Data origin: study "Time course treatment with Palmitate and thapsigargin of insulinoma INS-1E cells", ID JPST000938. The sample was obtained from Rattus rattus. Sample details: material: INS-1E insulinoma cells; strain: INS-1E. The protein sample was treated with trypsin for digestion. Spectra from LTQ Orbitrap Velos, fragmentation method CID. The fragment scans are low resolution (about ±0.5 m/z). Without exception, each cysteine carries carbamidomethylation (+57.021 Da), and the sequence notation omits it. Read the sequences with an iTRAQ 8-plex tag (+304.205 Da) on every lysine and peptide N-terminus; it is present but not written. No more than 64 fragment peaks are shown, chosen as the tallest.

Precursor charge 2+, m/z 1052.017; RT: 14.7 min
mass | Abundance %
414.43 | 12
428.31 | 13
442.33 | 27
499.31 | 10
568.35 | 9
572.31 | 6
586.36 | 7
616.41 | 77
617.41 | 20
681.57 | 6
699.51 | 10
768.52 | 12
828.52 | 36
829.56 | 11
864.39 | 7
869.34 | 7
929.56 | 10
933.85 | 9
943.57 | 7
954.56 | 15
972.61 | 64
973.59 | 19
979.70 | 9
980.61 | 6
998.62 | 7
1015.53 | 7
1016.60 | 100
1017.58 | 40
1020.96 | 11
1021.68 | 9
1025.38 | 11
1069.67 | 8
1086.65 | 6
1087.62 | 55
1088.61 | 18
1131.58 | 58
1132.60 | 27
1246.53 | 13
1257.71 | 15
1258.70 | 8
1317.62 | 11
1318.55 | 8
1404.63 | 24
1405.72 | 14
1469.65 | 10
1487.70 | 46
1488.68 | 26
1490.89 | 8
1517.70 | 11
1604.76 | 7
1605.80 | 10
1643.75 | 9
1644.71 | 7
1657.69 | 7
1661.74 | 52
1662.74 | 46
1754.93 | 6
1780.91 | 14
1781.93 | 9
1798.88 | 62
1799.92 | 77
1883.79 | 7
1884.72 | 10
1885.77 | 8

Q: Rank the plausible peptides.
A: HGSLSADDSTPDTSPGVR 99%

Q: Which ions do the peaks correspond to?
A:
- 428.31: y4
- 616.41: y6
- 828.52: y8
- 929.56: y9
- 1016.60: y10
- 1131.58: y11
- 1246.53: y12
- 1317.62: y13
- 1404.63: y14
- 1517.70: y15
- 1604.76: y16
- 1661.74: y17
- 442.33: b1
- 499.31: b2
- 586.36: b3
- 699.51: b4
- 972.61: b7
- 1087.62: b8
- 1487.70: b12
- 998.62: y10-H2O
- 1643.75: y17-H2O
- 568.35: b3-H2O
- 681.57: b4-H2O
- 768.52: b5-H2O
- 954.56: b7-H2O
- 1069.67: b8-H2O
- 1257.71: b10-H2O
- 1469.65: b12-H2O
- 1657.69: b14-H2O
- 1754.93: b15-H2O
- 414.43: a1
- 617.41: y6 isotope
- 973.59: b7 isotope
- 1017.58: y10 isotope
- 1088.61: b8 isotope
- 1132.60: y11 isotope
- 1258.70: b10-H2O isotope
- 1318.55: y13 isotope
- 1405.72: y14 isotope
- 1488.68: b12 isotope
- 1662.74: y17 isotope